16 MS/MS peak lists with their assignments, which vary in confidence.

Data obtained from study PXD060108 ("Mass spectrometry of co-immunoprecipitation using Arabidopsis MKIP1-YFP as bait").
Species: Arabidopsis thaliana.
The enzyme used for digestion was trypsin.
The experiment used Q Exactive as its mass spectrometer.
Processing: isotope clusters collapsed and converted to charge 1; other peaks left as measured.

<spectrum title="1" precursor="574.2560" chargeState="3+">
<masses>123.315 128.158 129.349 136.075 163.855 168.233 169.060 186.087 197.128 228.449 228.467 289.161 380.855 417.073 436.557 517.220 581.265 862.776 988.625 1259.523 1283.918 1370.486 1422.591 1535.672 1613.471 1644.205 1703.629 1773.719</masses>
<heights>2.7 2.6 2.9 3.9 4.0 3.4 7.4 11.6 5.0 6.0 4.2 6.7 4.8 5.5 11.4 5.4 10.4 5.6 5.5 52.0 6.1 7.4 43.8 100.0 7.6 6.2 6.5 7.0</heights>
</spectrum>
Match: GQIYPEPGFEYENR and a sodium ion in place of a proton (+21.982 Da), position not fixed by the fragments (0.40); or something else (0.60)
Fragment annotation:
ion	m/z
y12	1535.672
y10	1259.523
y11	1422.591
b2	186.087
y4	581.265
b2-NH3	169.060
y2	289.161
y8^2	517.220
Y immonium	136.075

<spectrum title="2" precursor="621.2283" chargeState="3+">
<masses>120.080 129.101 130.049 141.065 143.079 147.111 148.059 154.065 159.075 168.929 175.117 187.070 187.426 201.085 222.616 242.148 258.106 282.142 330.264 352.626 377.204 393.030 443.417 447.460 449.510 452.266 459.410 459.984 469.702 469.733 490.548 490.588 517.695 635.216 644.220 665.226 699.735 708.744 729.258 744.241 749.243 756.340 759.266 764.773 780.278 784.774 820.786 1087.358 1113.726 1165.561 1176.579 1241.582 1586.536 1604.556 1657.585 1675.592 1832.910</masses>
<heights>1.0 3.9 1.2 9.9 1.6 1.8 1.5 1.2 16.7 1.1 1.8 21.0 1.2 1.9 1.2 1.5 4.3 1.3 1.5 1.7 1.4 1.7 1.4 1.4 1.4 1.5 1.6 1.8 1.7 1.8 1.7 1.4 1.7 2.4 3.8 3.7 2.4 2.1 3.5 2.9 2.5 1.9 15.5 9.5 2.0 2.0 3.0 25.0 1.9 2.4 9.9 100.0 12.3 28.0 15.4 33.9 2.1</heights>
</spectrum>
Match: GEASTEAEPMDASSNAQE plus a calcium ion in place of two protons (+37.947 Da), site not determined (0.30); or something else (0.70)
Fragment annotation:
ion	m/z
y16	1675.592
y15	1604.556
y10	1087.358
b2	187.070
a2	159.075
y16-H2O	1657.585
b16	1586.536
b3	258.106
int(EA)	201.085
y1	148.059
y1-H2O	130.049

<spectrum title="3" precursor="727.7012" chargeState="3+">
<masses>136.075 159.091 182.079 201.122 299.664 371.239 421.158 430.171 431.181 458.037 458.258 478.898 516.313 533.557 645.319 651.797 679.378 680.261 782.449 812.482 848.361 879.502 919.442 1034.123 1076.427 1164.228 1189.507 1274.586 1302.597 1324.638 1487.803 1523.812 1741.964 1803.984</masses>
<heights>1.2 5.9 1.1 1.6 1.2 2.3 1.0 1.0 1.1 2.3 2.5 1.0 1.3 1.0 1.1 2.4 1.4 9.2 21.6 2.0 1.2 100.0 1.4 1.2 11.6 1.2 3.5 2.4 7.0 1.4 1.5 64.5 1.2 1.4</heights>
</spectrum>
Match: GGEWLDPPSDILPPNSLPVR with a sodium ion in place of a proton (+21.982 Da); the site is not settled (0.40); or something else (0.60)
Fragment annotation:
ion	m/z
y8	879.502
y7	782.449
b10	1076.427
b6	680.261
b12	1302.597
W immonium	159.091
b11	1189.507
y3	371.239
int(SL)	201.122
b4	430.171

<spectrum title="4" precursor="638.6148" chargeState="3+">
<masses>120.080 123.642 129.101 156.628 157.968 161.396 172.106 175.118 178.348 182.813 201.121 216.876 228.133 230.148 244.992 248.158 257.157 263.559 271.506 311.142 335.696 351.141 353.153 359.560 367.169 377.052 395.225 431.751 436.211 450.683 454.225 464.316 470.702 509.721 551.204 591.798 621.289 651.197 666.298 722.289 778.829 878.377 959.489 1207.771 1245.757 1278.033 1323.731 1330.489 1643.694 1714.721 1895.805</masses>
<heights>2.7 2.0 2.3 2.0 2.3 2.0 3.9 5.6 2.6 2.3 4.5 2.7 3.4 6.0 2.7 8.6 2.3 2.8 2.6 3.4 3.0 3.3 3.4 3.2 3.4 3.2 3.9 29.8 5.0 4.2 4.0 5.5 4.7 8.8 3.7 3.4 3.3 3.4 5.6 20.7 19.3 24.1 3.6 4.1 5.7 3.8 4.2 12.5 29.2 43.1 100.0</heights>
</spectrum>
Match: QAASLLADEDPDETSSSR with a sodium ion in place of a proton (+21.982 Da) (unlocalised) (0.90)
Fragment annotation:
ion	m/z
y16	1714.721
y15	1643.694
y8	878.377
y13^2	722.289
y14^2	778.829
y12	1330.489
y1	175.118
y6	666.298
y4	436.211
b5-NH3	454.225
a2	172.106

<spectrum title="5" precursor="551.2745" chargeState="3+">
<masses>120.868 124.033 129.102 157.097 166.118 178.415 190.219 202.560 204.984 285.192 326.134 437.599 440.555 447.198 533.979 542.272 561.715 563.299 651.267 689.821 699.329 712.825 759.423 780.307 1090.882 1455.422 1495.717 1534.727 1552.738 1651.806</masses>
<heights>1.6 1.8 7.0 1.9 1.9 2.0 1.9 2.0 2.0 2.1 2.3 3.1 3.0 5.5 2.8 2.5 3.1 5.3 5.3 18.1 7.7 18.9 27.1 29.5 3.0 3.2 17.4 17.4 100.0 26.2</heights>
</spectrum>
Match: VGVEVEELPVSESLK, carrying a calcium ion in place of two protons (+37.947 Da) at an undetermined site (0.40); or something else (0.60)
Fragment annotation:
ion	m/z
y14	1552.738
b7	780.307
y7	759.423
precursor	1651.806
y12-H2O^2	689.821
y14-H2O	1534.727
y13	1495.717
a2	129.102
b6	651.267
y5	563.299
b2	157.097

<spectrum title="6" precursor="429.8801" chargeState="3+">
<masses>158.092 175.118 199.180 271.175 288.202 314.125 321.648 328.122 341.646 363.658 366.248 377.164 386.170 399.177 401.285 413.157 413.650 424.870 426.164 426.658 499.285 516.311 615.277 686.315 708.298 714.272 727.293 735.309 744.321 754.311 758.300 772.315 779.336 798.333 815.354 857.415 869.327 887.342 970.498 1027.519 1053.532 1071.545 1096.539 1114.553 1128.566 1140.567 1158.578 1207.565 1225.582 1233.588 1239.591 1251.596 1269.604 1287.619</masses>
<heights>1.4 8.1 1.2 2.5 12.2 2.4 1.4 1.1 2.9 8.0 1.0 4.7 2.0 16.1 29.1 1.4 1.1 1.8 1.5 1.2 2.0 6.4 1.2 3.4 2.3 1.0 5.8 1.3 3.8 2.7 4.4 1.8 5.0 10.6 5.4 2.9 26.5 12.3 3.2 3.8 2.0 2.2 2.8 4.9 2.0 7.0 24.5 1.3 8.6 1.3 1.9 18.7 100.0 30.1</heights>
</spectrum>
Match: no reliable match

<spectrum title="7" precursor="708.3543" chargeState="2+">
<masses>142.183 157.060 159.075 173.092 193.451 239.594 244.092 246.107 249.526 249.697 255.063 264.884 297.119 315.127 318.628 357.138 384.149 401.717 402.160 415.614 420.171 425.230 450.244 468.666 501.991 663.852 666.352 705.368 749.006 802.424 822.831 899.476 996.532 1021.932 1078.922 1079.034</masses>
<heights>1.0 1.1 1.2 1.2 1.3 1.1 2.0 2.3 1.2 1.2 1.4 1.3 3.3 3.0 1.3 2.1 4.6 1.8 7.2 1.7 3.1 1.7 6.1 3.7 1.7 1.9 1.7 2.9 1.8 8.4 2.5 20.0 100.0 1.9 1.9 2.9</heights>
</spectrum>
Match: SASSSPPPPTTATSK (0.90)
Fragment annotation:
ion	m/z
y10	996.532
y9	899.476
y8	802.424
b5-H2O	402.160
y9^2	450.244
b5	420.171
b4-H2O	315.127
y7	705.368
b3	246.107
y8^2	401.717
b2	159.075
int(TA)	173.092

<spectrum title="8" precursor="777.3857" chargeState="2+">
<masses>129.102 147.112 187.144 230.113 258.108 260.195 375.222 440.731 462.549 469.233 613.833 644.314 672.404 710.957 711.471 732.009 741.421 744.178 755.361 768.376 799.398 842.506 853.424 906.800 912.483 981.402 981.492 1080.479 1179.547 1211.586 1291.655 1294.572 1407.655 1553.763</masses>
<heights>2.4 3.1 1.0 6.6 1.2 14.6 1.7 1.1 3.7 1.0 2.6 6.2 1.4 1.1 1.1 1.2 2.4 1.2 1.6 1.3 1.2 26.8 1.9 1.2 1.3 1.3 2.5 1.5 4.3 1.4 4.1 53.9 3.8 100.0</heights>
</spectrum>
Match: TTEQLQEEVVDLK plus a sodium ion in place of a proton (+21.982 Da), site not determined (0.90)
Fragment annotation:
ion	m/z
precursor	1553.763
b11	1294.572
y2	260.195
b10	1179.547
b12	1407.655
y1	147.112
y1-H2O	129.102
y7	853.424
y3	375.222
b9	1080.479
b8	981.402
precursor-H2O^2	768.376

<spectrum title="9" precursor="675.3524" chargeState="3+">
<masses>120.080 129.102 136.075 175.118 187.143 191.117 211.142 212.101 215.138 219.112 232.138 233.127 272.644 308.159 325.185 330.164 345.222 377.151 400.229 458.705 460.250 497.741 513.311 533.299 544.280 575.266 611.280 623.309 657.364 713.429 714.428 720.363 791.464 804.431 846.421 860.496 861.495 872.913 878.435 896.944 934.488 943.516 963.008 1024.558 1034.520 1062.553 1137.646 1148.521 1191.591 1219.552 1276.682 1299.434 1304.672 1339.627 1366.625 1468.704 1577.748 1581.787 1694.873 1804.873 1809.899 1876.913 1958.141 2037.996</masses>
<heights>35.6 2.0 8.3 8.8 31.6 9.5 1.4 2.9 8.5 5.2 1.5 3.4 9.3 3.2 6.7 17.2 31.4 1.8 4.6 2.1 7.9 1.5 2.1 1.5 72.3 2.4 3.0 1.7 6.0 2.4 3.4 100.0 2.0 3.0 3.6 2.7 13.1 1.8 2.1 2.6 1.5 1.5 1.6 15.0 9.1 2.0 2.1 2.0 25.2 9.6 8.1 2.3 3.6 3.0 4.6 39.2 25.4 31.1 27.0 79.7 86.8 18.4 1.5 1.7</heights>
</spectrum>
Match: no peptide assigned

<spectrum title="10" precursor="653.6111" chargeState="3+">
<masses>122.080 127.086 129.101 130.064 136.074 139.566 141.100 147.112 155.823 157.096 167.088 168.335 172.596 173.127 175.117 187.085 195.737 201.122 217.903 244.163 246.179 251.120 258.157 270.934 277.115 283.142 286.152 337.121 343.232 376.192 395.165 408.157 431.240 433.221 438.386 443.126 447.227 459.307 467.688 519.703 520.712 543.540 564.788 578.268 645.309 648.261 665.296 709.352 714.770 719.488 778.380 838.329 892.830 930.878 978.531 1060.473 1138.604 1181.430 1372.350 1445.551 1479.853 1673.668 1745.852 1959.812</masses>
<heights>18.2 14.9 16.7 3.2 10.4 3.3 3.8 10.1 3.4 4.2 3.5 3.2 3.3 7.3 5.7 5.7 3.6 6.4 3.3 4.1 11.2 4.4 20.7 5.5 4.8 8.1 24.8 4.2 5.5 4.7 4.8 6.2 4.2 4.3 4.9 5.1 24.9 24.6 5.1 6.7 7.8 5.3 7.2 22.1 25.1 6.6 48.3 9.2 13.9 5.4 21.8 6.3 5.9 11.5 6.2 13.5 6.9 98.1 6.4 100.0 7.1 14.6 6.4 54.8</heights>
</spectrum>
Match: VWLDPNESSDISMANSR + a calcium ion in place of two protons (+37.947 Da) (site open) (0.90)
Fragment annotation:
ion	m/z
y13	1445.551
b10	1181.430
y6	665.296
y4	447.227
b2	286.152
y5	578.268
y7	778.380
a2	258.157
y15	1673.668
y13-NH3^2	714.770
int(IS-CO)	173.127
int(IS)	201.122
y1	175.117
y3	376.192

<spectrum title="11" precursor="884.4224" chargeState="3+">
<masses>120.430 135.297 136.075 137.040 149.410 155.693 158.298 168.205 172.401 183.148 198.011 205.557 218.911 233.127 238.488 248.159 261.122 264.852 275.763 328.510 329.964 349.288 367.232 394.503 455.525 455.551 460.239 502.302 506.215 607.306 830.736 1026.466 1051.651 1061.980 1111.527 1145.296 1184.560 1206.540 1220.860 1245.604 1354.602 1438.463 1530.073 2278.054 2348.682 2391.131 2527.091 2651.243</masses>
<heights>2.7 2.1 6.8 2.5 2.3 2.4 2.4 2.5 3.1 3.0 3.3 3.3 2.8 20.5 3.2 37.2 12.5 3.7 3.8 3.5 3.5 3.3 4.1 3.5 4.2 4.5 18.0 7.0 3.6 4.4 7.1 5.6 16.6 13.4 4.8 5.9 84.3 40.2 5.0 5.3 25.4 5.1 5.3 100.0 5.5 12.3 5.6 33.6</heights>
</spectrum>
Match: YPIGVASEGDITELPGFEFFPDTK with a sodium ion in place of a proton (+21.982 Da) (unlocalised) (0.40); or something else (0.60)
Fragment annotation:
ion	m/z
y21	2278.054
y10	1184.560
y2	248.159
precursor	2651.243
b13	1354.602
a2	233.127
y4	460.239
b2	261.122
y22	2391.131
Y immonium	136.075
y5	607.306
int(PIGV)	367.232

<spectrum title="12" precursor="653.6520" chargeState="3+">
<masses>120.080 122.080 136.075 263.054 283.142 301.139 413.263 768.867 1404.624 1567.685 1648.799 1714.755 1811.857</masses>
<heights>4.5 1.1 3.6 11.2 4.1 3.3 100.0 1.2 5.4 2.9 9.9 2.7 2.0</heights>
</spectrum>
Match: FYNVVVEELPSNVADLL with a calcium ion in place of two protons (+37.947 Da); the site is not settled (0.35); or something else (0.65)
Fragment annotation:
ion	m/z
y15	1648.799
F immonium	120.080
a2	283.142
Y immonium	136.075
b15	1714.755
y16	1811.857

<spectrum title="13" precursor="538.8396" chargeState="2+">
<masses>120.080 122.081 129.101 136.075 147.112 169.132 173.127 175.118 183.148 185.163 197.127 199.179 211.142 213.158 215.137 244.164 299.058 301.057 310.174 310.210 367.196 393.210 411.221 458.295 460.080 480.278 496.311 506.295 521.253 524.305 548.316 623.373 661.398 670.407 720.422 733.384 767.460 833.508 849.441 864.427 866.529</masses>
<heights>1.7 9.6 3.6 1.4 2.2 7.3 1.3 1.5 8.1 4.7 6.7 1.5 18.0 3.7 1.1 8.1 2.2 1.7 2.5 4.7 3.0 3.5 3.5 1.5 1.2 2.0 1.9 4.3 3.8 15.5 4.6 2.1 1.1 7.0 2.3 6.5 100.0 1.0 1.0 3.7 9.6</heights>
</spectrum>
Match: LPVPP(+15.99)VTIPK (0.70); or something else (0.30)
Fragment annotation:
ion	m/z
y7	767.460
b2	211.142
int(PP(+15.99)VTI)	524.305
y8	866.529
y2	244.164
a2	183.148
int(PV-CO)	169.132
y6	670.407
int(PV)	197.127
b3	310.210
int(PVPP(+15.99)V)	506.295
y1-H2O	129.101
int(PP(+15.99)VT)	411.221
int(VPP(+15.99))	310.174
b7	720.422
y1	147.112
y4	458.295
int(TI)	215.137
b8	833.508

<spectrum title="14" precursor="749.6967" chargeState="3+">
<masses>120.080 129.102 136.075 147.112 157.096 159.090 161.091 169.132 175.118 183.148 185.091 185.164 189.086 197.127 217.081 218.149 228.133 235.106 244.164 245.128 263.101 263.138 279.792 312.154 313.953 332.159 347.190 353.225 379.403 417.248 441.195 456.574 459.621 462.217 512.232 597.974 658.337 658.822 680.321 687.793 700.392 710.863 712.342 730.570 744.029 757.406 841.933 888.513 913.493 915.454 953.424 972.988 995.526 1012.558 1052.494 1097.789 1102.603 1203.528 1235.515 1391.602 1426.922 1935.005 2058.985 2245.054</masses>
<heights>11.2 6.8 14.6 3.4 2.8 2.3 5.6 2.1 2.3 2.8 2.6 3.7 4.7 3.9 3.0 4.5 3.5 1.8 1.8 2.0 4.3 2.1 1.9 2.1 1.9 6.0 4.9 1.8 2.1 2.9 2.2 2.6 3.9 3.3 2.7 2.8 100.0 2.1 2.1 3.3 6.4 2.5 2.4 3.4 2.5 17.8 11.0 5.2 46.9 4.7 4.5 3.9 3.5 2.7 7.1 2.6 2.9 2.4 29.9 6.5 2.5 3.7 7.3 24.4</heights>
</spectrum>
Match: TSDNFVYVASEVGVVPVDEAK with a sodium ion in place of a proton (+21.982 Da); the site is not settled (0.90)
Fragment annotation:
ion	m/z
y6	658.337
y9	913.493
b11	1235.515
y7	757.406
Y immonium	136.075
F immonium	120.080
y16^2	841.933
y19	2058.985
y1-H2O	129.102
b13	1391.602
a2	161.091
y3	347.190
b2	189.086
y2	218.149
int(VP)	197.127
y1	147.112
y4	462.217
int(VG)	157.096
y10	1012.558
int(PVDEA)	512.232
y14^2	710.863
int(PVDE)	441.195
int(VP-CO)	169.132
int(PVD)	312.154
int(VY)	263.138

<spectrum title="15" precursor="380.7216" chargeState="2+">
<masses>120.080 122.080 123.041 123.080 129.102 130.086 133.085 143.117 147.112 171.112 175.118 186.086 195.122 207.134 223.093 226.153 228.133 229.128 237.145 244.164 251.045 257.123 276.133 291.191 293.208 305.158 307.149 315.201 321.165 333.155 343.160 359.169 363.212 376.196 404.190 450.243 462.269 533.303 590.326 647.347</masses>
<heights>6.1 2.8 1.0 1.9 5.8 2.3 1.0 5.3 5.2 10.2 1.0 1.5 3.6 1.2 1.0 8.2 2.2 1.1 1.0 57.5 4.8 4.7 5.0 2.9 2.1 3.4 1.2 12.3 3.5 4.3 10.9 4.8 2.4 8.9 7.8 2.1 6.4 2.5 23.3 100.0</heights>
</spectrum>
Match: LGGAFAPK (0.99)
Fragment annotation:
ion	m/z
y7	647.347
y2	244.164
y6	590.326
y3	315.201
b2	171.112
y2-H2O	226.153
y4	462.269
F immonium	120.080
y1-H2O	129.102
a2	143.117
y1	147.112
int(GAF)	276.133
int(GGAF)	333.155
y5	533.303
y1-NH3	130.086
b3	228.133
int(GGA)	186.086

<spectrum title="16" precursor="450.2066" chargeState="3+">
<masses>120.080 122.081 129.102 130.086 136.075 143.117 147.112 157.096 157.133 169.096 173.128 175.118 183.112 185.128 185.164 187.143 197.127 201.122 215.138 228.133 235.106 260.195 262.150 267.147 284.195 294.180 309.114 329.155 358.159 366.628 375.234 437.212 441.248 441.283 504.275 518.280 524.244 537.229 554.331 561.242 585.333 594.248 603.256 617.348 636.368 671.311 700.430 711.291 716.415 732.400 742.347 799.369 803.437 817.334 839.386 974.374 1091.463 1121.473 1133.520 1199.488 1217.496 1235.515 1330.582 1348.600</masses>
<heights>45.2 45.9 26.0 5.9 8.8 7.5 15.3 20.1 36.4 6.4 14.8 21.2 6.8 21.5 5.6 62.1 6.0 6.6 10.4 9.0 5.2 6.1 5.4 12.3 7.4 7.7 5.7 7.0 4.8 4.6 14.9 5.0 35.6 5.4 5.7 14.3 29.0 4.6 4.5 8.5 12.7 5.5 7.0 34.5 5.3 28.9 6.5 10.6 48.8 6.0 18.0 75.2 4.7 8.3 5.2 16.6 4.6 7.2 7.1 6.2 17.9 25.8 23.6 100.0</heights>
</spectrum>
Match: LNSYESLELSR, carrying a calcium ion in place of two protons (+37.947 Da) at an undetermined site (0.40); or something else (0.60)
Fragment annotation:
ion	m/z
precursor	1348.600
y10	1235.515
y1	175.118
y10-H2O	1217.496
b8	974.374
y3	375.234
b2	228.133
Y immonium	136.075
y9^2	561.242
y9	1121.473
y4	504.275
y2	262.150